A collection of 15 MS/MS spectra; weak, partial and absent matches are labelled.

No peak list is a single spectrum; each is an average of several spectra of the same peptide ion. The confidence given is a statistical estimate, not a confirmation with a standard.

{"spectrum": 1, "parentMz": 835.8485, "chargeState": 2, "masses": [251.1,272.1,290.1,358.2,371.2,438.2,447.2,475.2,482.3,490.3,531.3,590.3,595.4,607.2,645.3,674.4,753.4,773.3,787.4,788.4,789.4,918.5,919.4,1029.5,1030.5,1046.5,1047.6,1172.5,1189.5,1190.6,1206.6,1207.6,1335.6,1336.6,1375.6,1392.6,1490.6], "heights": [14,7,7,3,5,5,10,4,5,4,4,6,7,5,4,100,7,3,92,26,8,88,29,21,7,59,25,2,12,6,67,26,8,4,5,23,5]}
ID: YDGEC[Carbamidomethyl]QMINANAER
Match confidence: 0.99
Other possibilities: -
Calculated mass: 1669.6825 Da; Residues whose order the peaks leave open: Y1-D2, N9-R14
Assignments:
* 674.4 = y6
* 787.4 = y7
* 918.5 = y8
* 1046.5 = y9
* 1206.6 = y10
* 1335.6 = y11
* 1392.6 = y12
* 753.4 = b6
* 358.2 = y3-NH3
* 1029.5 = y9-NH3
* 1189.5 = y10-NH3
* 1375.6 = y12-NH3
* 1490.6 = y13-NH3
* 447.2 = b4-H2O
* 607.2 = b5-H2O
* 251.1 = a2
* 788.4 = y7+i
* 919.4 = y8+i
* 1030.5 = y9-NH3+i
* 1047.6 = y9+i
* 1190.6 = y10-NH3+i
* 1207.6 = y10+i
* 1336.6 = y11+i

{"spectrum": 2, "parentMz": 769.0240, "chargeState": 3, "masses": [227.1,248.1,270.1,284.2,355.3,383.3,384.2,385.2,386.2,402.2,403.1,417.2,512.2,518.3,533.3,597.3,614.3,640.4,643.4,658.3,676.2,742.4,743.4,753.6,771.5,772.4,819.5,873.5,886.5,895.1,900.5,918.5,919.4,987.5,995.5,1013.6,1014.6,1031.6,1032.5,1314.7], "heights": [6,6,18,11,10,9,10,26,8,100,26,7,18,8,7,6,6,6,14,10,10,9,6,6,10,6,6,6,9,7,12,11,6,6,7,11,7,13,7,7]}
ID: TTDVTGTIELPEGVEMVMPGDN
Match confidence: 0.90
Other possibilities: -
Calculated mass: 2304.0501 Da; Residues whose order the peaks leave open: T1-V4, G6-T7, I8-E9, P11-G13, V14-V17, P19-G20, D21-N22
Assignments:
* 248.1 = y2
* 402.2 = y4
* 533.3 = y5
* 417.2 = b4
* 518.3 = b5
* 676.2 = b7
* 918.5 = b9
* 1031.6 = b10
* 1314.7 = b13
* 384.2 = y4-H2O
* 385.2 = y4-NH3
* 614.3 = y6-H2O
* 771.5 = b8-H2O
* 900.5 = b9-H2O
* 1013.6 = b10-H2O
* 658.3 = b7-H2O or b13(2+)
* 386.2 = y4-NH3+i
* 403.1 = y4+i
* 772.4 = b8-H2O+i
* 919.4 = b9+i
* 1014.6 = b10-H2O+i
* 1032.5 = b10+i

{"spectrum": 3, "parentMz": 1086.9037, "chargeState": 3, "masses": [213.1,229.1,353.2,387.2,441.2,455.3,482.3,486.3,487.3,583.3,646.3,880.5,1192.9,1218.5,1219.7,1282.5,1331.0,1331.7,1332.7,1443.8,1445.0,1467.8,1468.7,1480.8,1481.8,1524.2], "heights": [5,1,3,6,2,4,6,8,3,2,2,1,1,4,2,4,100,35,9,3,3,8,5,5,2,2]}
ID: VIGTEVPVPGGEASAIQSVHITQVEDAANTLR
Match confidence: 0.60
Other possibilities: none of these, 0.40
Assignments:
* 1467.8 = y13
* 1282.5 = y25(2+)
* 1524.2 = y30(2+)
* 213.1 = b2
* 486.3 = y4-NH3
* 353.2 = b4-H2O
* 482.3 = b5-H2O
* 1331.0 = y26(2+) or y12
* 487.3 = y4-NH3+i
* 1468.7 = y13+i

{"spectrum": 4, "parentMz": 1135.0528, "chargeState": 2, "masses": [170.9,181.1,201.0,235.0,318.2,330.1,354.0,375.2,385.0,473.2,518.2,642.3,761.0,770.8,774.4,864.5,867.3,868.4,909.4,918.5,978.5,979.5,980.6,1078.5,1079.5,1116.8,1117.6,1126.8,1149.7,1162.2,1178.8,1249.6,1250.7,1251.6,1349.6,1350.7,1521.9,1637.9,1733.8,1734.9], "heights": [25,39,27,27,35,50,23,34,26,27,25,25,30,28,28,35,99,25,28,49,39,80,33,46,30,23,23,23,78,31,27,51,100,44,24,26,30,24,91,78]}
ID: VTFSTPDGDVTAVN[Deamidated]DLNFSLR
Match confidence: 0.90
Other possibilities: VTFSTPDGDVTAVNDLN[Deamidated]FSLR, 0.05
Positional isomers that this scan does not fully resolve.
Calculated mass: 2268.0910 Da; Residues whose order the peaks leave open: V1-T2, F3-T5, P6-D7, G8-D9, D15-F18, S19-R21
Assignments, assuming the first:
* 375.2 = y3
* 864.5 = y7
* 979.5 = y8
* 1078.5 = y9
* 1149.7 = y10
* 1250.7 = y11
* 1349.6 = y12
* 1521.9 = y14
* 1733.8 = y16
* 867.3 = y16(2+)
* 201.0 = b2
* 330.1 = b3-H2O
* 518.2 = b5-H2O
* 980.6 = y8+i
* 1079.5 = y9+i
* 1251.6 = y11+i
* 1734.9 = y16+i

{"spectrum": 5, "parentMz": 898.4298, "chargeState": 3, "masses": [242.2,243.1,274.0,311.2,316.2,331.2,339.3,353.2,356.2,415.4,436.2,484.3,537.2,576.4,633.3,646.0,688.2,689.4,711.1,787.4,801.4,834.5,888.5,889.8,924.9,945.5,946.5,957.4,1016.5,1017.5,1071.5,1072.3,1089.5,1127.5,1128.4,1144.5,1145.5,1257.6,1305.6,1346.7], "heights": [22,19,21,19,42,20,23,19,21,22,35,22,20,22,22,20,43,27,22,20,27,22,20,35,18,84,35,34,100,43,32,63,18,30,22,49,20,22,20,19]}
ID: SDLMGEQTILC[Carbamidomethyl]GMLQAGSL[Label:13C(6)]LC[Carbamidomethyl]FDK
Match confidence: 0.90
Other possibilities: -
Calculated mass: 2692.2676 Da; Residues whose order the peaks leave open: S1-L3, M4-E6, Q7-G12, L19-K24
Assignments:
* 801.4 = y6
* 888.5 = y7
* 945.5 = y8
* 1016.5 = y9
* 1144.5 = y10
* 1257.6 = y11
* 316.2 = b3
* 633.3 = b6
* 1305.6 = b12
* 1127.5 = y10-NH3
* 957.4 = b9-H2O
* 1071.5 = b10-NH3
* 946.5 = y8+i
* 1017.5 = y9+i
* 1128.4 = y10-NH3+i
* 1145.5 = y10+i

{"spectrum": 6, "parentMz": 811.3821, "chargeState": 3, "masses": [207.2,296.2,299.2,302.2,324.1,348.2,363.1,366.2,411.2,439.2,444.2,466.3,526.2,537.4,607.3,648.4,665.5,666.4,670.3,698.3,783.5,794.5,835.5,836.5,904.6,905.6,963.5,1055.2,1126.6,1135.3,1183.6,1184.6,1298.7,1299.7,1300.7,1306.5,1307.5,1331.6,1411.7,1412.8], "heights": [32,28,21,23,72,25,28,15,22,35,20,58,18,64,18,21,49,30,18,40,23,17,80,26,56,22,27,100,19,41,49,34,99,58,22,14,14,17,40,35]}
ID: YC[Carbamidomethyl]DSVVC[Carbamidomethyl]HIN[Deamidated]GYQGIQAAL[Label:13C(6)]EK
Match confidence: 0.99
Other possibilities: -
Calculated mass: 2431.1244 Da; Residues whose order the peaks leave open: V6-H8, G14-I15, A18-K21
Assignments:
* 466.3 = y4
* 537.4 = y5
* 665.5 = y6
* 835.5 = y8
* 963.5 = y9
* 1126.6 = y10
* 1183.6 = y11
* 1298.7 = y12
* 1411.7 = y13
* 904.6 = y16(2+)
* 1055.2 = y19(2+)
* 1135.3 = y20(2+)
* 324.1 = b2
* 439.2 = b3
* 526.2 = b4
* 1306.5 = b11
* 648.4 = y6-NH3
* 607.3 = b5-H2O
* 296.2 = a2
* 836.5 = y8+i
* 1184.6 = y11+i
* 1299.7 = y12+i
* 1307.5 = b11+i
* 1412.8 = y13+i

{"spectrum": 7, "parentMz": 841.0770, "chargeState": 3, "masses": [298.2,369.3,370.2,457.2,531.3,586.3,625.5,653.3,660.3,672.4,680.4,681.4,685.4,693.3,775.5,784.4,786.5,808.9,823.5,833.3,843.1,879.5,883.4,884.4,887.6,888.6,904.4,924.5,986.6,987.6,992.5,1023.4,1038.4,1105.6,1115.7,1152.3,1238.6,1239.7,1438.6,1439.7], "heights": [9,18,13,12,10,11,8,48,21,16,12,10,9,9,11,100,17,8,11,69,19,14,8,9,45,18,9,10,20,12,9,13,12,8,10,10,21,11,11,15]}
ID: TVSDDGHLVAQDPAEVTTVEGAGPR
Match confidence: 0.90
Other possibilities: -
Calculated mass: 2520.2092 Da; Residues whose order the peaks leave open: T1-V9, A10-D12, P13-A14, G21-R25
Assignments:
* 457.2 = y5
* 586.3 = y6
* 685.4 = y7
* 786.5 = y8
* 887.6 = y9
* 986.6 = y10
* 1115.7 = y11
* 924.5 = b9
* 1238.6 = b12
* 1105.6 = b11-H2O
* 808.9 = b16-H2O(2+)
* 888.6 = y9+i
* 987.6 = y10+i
* 1239.7 = b12+i

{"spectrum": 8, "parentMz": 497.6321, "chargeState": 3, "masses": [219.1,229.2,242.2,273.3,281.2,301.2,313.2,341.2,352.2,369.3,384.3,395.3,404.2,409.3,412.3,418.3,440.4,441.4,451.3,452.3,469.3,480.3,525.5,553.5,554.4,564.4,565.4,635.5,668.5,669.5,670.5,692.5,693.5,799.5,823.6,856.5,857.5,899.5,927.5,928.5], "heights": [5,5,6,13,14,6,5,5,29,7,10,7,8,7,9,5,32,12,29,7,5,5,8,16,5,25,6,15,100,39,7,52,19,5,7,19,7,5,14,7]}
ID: RVLALDMGAL[Label:13C(6)]VAGAK
Match confidence: 0.99
Other possibilities: -
Calculated mass: 1489.8746 Da; Residues whose order the peaks leave open: R1-L3, L10-K15
Assignments:
* 564.4 = y6
* 635.5 = y7
* 692.5 = y8
* 823.6 = y9
* 369.3 = b3
* 440.4 = b4
* 553.5 = b5
* 668.5 = b6
* 799.5 = b7
* 856.5 = b8
* 927.5 = b9
* 352.2 = b3-NH3
* 341.2 = a3
* 412.3 = y9(2+) or a4
* 441.4 = b4+i
* 554.4 = b5+i
* 565.4 = y6+i
* 669.5 = b6+i
* 693.5 = y8+i
* 857.5 = b8+i
* 928.5 = b9+i

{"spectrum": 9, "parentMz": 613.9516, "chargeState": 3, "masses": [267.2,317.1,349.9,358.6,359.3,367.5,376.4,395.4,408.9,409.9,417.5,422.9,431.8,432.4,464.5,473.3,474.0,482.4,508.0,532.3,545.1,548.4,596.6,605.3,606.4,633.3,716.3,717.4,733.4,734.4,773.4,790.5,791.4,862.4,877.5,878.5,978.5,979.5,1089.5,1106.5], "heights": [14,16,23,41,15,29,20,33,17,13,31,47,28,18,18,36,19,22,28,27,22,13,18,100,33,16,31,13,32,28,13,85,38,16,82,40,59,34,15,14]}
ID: [Acetyl]-SHQHTTQTSGQGMLER
Match confidence: 0.99
Other possibilities: -
Calculated mass: 1838.8330 Da; Residues whose order the peaks leave open: S1-H2, Q3-H4, L14-R16
Assignments:
* 417.5 = y3
* 548.4 = y4
* 605.3 = y5
* 733.4 = y6
* 790.5 = y7
* 877.5 = y8
* 978.5 = y9
* 1106.5 = y10
* 267.2 = b2
* 532.3 = b4
* 633.3 = b5
* 317.1 = b5(2+)
* 862.4 = b7
* 482.4 = b8(2+)
* 773.4 = y7-NH3
* 716.3 = b6-H2O
* 473.3 = b8-H2O(2+)
* 431.8 = b7(2+) or b12(3+)
* 1089.5 = b10-H2O or y10-NH3
* 606.4 = y5+i
* 791.4 = y7+i
* 878.5 = y8+i
* 979.5 = y9+i

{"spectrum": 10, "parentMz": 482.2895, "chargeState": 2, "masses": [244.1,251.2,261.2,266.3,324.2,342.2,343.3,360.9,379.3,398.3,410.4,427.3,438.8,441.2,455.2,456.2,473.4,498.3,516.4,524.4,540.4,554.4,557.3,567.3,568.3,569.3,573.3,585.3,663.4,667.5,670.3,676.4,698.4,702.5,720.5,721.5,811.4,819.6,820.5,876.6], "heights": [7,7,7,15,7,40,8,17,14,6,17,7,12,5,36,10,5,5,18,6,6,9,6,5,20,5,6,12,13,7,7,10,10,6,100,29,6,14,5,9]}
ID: SGVGFHIL[Label:13C(6)]K
Match confidence: 0.99
Other possibilities: -
Calculated mass: 962.5645 Da; Residues whose order the peaks leave open: L8-K9
Assignments:
* 266.3 = y2
* 379.3 = y3
* 516.4 = y4
* 663.4 = y5
* 720.5 = y6
* 360.9 = y6(2+)
* 819.6 = y7
* 410.4 = y7(2+)
* 876.6 = y8
* 438.8 = y8(2+)
* 244.1 = b3
* 585.3 = b6
* 698.4 = b7
* 498.3 = y4-H2O
* 702.5 = y6-H2O
* 567.3 = b6-H2O
* 557.3 = a6
* 473.4 = prec-H2O(2+)
* 721.5 = y6+i
* 820.5 = y7+i

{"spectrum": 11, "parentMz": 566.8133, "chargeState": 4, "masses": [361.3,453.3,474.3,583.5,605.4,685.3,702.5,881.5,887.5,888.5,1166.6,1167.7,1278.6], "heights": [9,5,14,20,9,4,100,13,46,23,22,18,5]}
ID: TNVPHIFAIGDIVGQPML[Label:13C(6)]AHK
Match confidence: 0.90
Other possibilities: -
Calculated mass: 2263.2243 Da; Residues whose order the peaks leave open: T1-D11, G14-Q15, L18-K21
Assignments:
* 474.3 = y4
* 605.4 = y5
* 702.5 = y6
* 887.5 = y8
* 583.5 = b11(2+)
* 1278.6 = b12
* 685.3 = y6-NH3
* 888.5 = y8+i

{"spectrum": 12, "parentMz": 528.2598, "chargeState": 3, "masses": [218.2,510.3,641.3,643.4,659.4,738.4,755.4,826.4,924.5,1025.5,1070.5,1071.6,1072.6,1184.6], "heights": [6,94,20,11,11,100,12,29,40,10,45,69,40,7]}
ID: VNASWTWLDATYR
Match confidence: 0.90
Other possibilities: -
Calculated mass: 1581.7576 Da; Residues whose order the peaks leave open: V1-W5, L8-D9, A10-R13
Assignments:
* 510.3 = y4
* 738.4 = y6
* 924.5 = y7
* 1025.5 = y8
* 659.4 = b6

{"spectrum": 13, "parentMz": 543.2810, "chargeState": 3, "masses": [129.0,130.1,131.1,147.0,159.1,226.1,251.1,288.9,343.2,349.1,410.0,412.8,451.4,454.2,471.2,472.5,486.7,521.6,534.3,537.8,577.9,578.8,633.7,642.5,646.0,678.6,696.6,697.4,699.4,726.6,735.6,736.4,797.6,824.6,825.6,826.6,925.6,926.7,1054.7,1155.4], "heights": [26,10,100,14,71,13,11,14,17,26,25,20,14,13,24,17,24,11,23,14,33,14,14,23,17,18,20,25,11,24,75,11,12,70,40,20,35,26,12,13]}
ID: SAN[Deamidated]AETQTPQQPVKK
Match confidence: 0.98
Other possibilities: -
Calculated mass: 1626.8213 Da; Residues whose order the peaks leave open: S1-A2, N3-A4, T6-Q7, P12-K14
Assignments:
* 147.0 = y1
* 471.2 = y4
* 824.6 = y7
* 412.8 = y7(2+)
* 925.6 = y8
* 577.9 = y10(2+)
* 642.5 = y11(2+)
* 735.6 = y13(2+)
* 159.1 = b2
* 451.4 = b9(2+)
* 726.6 = y13-H2O(2+)
* 343.2 = b7-H2O(2+)
* 131.1 = a2
* 454.2 = y4-NH3 or y8-H2O(2+)
* 825.6 = y7+i
* 926.7 = y8+i

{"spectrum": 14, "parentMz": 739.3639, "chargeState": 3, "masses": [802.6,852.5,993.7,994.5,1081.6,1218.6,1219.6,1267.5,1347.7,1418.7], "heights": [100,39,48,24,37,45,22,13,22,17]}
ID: VLESAIANAEHNDGADIDDL[Label:13C(6)]K
Match confidence: 0.90
Other possibilities: -
Calculated mass: 2215.0700 Da; Residues whose order the peaks leave open: V1-I6, A7-N8, N12-D13, G14-K21
Assignments:
* 852.5 = y8
* 1081.6 = y10
* 1218.6 = y11
* 1347.7 = y12
* 1418.7 = y13
* 802.6 = y15(2+)
* 993.7 = y19-H2O(2+)
* 1219.6 = y11+i

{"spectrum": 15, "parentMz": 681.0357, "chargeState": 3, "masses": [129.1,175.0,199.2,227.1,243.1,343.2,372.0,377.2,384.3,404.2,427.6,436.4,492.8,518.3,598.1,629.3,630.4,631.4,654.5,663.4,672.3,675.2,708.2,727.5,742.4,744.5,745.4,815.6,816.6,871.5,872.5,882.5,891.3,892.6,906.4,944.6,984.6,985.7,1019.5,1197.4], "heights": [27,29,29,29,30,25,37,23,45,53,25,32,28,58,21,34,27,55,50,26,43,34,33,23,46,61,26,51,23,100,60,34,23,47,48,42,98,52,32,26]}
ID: RTNEQIELLEALLDQQK
Match confidence: 0.99
Other possibilities: -
Calculated mass: 2040.0851 Da; Residues whose order the peaks leave open: R1-T2, N3-Q5, D14-K17
Assignments:
* 518.3 = y4
* 631.4 = y5
* 744.5 = y6
* 815.6 = y7
* 944.6 = y8
* 892.6 = y15(2+)
* 629.3 = b5
* 742.4 = b6
* 372.0 = b6(2+)
* 871.5 = b7
* 436.4 = b7(2+)
* 984.6 = b8
* 492.8 = b8(2+)
* 727.5 = y6-NH3
* 675.2 = prec-H2O(3+)
* 745.4 = y6+i
* 816.6 = y7+i
* 872.5 = b7+i
* 985.7 = b8+i

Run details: The sample was prepared from Escherichia coli. Fragmentation | HCD. Fragments were measured at unit resolution, so match them within 0.5 m/z.